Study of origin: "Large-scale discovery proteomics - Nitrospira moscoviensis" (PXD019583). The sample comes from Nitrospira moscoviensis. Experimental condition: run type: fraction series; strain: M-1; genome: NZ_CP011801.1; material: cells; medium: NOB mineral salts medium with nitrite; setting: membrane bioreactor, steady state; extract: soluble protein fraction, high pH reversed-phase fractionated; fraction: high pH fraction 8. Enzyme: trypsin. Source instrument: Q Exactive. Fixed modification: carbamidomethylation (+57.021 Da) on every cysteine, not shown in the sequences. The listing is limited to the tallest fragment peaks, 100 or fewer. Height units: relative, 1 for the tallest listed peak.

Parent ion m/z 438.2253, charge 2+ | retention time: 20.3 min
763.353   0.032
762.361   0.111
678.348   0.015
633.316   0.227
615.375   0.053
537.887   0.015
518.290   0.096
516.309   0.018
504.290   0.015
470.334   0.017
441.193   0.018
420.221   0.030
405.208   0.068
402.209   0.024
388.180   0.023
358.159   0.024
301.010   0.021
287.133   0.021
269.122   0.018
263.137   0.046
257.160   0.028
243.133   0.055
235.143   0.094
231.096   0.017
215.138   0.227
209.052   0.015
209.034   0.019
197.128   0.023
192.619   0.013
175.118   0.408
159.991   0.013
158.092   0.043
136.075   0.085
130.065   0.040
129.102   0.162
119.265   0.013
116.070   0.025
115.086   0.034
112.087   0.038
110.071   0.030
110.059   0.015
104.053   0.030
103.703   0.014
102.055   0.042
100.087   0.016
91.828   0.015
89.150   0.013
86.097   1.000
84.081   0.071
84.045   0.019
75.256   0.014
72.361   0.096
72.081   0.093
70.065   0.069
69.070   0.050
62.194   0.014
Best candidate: LEDITER, likely; or IEDITER, unlikely
The I/L forms fit the peaks equally well.
Annotated peaks, assuming the first:
86.097: L/I immonium
175.118: y1
215.138: a2
633.316: y5
762.361: y6
518.290: y4
405.208: y3
243.133: b2
158.092: y1-NH3
102.055: E immonium
112.087: R-NH3 immonium
358.159: b3
388.180: y3-NH3
287.133: y2-NH3
84.045: E-H2O immonium
231.096: internal-TE